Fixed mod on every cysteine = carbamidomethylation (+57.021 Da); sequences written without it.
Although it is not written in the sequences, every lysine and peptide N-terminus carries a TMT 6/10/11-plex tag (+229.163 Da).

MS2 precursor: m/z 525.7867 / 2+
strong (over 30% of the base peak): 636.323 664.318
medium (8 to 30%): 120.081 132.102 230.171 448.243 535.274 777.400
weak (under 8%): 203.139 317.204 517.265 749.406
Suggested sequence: SMSEIAAL, confident, 99%
Molecular formula: C42[13C]4H80N9[15N]O15S | Share of listed intensity explained: 89% | Bond coverage: 7 of 7 | Source protein: Vinculin (vclb, A0A0S2I7K2) | Protein positions: 434-441 | Observed mass: 1049.559 Da
Annotation: y1 at 132.102, y2 at 203.139, cleaved tag at 230.171, b1 at 317.204, b2 at 448.243, b3 at 535.274, a4 at 636.323, b4 at 664.318, a5 at 749.406, b5 at 777.400

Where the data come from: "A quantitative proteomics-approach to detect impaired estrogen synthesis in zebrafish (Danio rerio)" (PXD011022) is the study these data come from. The sample under study is from Danio rerio. Recorded for this sample: material: liver; time: 21 days exposure. Digestion was done with trypsin. Instrument | Q Exactive.